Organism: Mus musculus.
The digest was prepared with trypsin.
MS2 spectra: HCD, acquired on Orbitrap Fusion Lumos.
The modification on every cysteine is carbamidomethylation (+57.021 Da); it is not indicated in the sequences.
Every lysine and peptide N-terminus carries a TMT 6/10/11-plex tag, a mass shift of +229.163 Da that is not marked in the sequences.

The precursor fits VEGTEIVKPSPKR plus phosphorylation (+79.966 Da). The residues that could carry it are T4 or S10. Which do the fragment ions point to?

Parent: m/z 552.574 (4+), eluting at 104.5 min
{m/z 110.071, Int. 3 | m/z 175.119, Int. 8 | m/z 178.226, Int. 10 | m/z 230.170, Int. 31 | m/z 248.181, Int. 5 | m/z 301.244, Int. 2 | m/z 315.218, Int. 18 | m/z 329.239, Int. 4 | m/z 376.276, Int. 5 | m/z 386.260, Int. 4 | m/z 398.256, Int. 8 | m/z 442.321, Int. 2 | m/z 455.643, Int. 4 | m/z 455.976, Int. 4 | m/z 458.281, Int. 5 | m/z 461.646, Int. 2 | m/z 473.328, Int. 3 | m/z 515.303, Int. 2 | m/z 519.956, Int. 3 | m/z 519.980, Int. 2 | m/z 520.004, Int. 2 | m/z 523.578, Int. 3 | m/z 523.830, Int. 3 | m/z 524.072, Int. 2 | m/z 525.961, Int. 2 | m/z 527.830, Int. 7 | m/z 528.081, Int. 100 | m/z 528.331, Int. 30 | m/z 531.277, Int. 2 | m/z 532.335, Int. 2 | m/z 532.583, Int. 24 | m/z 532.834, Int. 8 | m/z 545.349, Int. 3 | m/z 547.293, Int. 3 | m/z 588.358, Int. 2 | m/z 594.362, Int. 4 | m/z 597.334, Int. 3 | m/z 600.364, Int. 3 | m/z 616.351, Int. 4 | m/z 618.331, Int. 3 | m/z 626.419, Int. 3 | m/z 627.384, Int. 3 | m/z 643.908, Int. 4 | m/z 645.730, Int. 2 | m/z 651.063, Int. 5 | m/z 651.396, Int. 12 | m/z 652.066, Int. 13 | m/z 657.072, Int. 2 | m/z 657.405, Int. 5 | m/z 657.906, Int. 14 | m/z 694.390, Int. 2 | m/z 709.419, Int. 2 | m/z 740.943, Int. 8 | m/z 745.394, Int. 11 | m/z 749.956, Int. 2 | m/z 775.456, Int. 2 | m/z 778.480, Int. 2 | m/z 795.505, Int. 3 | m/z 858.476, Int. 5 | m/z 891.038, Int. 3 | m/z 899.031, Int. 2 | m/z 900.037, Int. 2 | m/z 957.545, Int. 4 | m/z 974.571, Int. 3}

S10 accounts for b_8^2+ at 657.906, b_5 at 745.394 and b_6 at 858.476, which T4 cannot do. It is on S10, making the peptide VEGTEIVKPS[Phospho]PKR.

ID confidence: near certain, 99%
Explained peaks: {"y_1": 175.119, "y_3^2+": 315.218, "b_1": 329.239, "b_2": 458.281, "b_3": 515.303, "b_4": 616.351, "b_5": 745.394, "b_6": 858.476, "b_7": 957.545, "b_8^2+": 657.906, "y_5-98": 795.505, "y_5-98^2+": 398.256, "y_7-98^2+": 626.419, "y_12-98^2+": 891.038, "b_10-98^2+": 740.943, "a_1": 301.244, "a_4": 588.358, "parent-98^4+": 528.081, "whole tag": 230.170, "parent-98^4+ M+1": 528.331}